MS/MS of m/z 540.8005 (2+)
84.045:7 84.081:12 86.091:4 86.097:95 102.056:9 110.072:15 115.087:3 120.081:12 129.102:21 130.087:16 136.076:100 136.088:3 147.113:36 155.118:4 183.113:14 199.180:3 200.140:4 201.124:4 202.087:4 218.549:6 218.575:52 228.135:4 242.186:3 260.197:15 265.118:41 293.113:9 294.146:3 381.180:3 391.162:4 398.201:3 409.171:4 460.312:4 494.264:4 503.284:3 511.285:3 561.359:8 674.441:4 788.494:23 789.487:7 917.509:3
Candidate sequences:
1) YENLTSIIK [confident, 99%]
Mods: none
Precursor mass error: +0.2 ppm
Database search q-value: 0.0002
Protein match: Eukaryotic translation initiation factor 3 subunit C (eIF3c, A1ZAX1)
Position in protein: 52-60
Residues the ladder does not order: Y1-E2, S6-I7
Fragment matches:
m/z 84.045: immonium E-H2O
m/z 84.081: immonium K-NH3
m/z 86.097: immonium L/I
m/z 102.056: immonium E
m/z 129.102: y1-H2O
m/z 130.087: y1-NH3
m/z 136.076: immonium Y
m/z 147.113: y1
m/z 183.113: internal SI-H2O
m/z 200.140: internal NL-CO
m/z 201.124: internal SI
m/z 228.135: internal NL
m/z 242.186: y2-H2O
m/z 260.197: y2
m/z 265.118: a2
m/z 293.113: b2
m/z 460.312: y4
m/z 561.359: y5
m/z 674.441: y6
m/z 788.494: y7

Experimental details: The sample originates from Drosophila melanogaster. Conditions of this sample: material: flight muscle. Proteolysis: trypsin. Tandem mass spectra were obtained on Q Exactive HF by means of HCD fragmentation.